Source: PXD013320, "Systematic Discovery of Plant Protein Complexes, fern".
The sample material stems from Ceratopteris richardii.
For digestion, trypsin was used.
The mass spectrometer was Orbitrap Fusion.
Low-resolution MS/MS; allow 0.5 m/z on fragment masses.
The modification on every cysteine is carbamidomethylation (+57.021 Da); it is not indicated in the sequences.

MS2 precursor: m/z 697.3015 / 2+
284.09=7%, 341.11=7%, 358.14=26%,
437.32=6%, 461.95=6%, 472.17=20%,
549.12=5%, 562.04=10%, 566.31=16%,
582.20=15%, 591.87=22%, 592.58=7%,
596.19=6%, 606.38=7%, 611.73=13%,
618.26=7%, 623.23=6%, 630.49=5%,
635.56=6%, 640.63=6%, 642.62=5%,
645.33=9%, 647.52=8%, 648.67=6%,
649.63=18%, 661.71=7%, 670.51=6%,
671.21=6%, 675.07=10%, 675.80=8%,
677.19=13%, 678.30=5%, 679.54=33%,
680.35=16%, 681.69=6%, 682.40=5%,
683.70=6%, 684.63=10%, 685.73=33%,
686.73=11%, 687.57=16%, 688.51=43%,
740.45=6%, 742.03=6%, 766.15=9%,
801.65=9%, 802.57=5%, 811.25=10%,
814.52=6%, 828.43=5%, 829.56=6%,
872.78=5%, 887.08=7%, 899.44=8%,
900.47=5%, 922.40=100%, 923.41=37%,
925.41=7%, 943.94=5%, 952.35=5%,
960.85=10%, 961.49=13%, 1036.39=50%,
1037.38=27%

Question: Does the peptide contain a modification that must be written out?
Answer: No, none.

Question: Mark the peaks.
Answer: b3-NH3+ 341.11, b3+ 358.14, y3+ 437.32, b4+ 472.17, y4+ 566.31, y9++ 611.73, precursor-H2O++ 688.51, b7-NH3+ 811.25, b7+ 828.43, y7+ 922.40, y7+ 13C 923.41, y8+ 1036.39, y8+ 13C 1037.38

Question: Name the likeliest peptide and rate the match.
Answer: NGWNPCVEFDR
ID confidence: 0.99
Alternative assignments: none

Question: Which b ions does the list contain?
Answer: b3, b4 and b7.

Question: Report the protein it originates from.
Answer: Ribulose bisphosphate carboxylase small subunit, chloroplastic (RBCS, A0A8T2U6E3), residues 89 to 99.

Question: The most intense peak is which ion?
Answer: m/z 922.40 is identified as y7+, representing the last 7 residues (PCVEFDR), charge 1+.

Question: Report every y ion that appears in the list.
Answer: y3, y4, y7, y8 and y9.